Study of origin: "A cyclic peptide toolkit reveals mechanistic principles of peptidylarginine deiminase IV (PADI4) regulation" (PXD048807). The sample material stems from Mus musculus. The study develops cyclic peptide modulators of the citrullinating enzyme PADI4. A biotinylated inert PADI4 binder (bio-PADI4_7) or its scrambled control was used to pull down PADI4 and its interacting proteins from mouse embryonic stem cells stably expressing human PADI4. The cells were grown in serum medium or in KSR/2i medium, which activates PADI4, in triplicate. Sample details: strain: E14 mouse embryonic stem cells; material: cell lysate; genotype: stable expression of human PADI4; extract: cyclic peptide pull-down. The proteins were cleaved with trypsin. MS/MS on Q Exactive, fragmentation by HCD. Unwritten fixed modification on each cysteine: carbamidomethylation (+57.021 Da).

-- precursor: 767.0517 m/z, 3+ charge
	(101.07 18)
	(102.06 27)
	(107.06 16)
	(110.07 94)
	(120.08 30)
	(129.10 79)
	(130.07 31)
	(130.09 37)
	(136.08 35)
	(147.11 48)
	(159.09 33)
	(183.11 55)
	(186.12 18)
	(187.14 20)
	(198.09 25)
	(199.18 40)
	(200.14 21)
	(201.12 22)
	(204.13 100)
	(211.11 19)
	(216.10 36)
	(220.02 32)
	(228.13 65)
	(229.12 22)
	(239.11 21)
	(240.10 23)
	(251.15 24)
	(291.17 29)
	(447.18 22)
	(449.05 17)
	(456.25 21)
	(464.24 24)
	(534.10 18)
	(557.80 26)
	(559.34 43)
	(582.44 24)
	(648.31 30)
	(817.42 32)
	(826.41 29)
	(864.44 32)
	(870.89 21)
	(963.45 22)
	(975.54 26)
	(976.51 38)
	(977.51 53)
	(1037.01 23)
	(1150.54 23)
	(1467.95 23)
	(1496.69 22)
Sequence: LNEQYEHASIHLW[Trp->Kynurenin]DLLEGK, weak, 40%
Explained peaks: 147.11 [y1] | 204.13 [y2] | 559.34 [y5] | 864.44 [y7] | 977.51 [y8] | 557.80 [y9^2+] | 826.41 [y14^2+] | 228.13 [b2] | 648.31 [b5] | 870.89 [b14^2+] | 129.10 [y1-18] | 130.09 [y1-17] | 186.12 [y2-18] | 817.42 [y14-18^2+] | 211.11 [b2-17] | 200.14 [a2] | 183.11 [int SI-18] | 201.12 [int SI] | 229.12 [int DL] | 101.07 [Imm-Q] | 102.06 [Imm-E] | 110.07 [Imm-H] | 136.08 [Imm-Y] | 159.09 [Imm-W]